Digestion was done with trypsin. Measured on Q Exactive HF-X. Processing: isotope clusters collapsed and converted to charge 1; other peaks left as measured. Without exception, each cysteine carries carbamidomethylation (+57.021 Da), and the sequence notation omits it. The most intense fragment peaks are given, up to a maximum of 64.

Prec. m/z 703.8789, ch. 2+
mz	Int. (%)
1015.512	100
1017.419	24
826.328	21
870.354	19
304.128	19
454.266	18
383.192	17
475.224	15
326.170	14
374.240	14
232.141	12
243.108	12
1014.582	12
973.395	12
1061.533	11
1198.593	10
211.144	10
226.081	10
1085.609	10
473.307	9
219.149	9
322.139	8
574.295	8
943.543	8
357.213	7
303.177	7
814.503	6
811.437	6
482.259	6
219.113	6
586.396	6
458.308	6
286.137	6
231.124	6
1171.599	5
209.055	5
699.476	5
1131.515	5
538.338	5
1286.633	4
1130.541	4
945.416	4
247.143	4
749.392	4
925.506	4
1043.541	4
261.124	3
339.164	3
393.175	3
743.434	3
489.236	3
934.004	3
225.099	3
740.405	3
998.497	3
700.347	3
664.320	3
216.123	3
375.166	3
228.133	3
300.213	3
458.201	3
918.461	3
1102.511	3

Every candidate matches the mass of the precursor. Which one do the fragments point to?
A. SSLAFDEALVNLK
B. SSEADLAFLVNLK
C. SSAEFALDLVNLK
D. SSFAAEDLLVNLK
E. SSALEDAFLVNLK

SSFAAEDLLVNLK, listed as D. A count of matched b and y ions gives 3 for A, 3 for B, 4 for C, 9 for D and 3 for E.

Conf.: high
Interpreted peaks: 304.13 = b3-H2O+; 322.14 = b3+; 357.21 = y3-NH3+; 374.24 = y3+; 375.17 = b4-H2O+; 393.18 = b4+; 473.31 = y4+; 586.40 = y5+; 699.48 = y6+; 814.50 = y7+; 943.54 = y8+; 1014.58 = y9+; 1015.51 = b10-H2O+; 1130.54 = b11-NH3+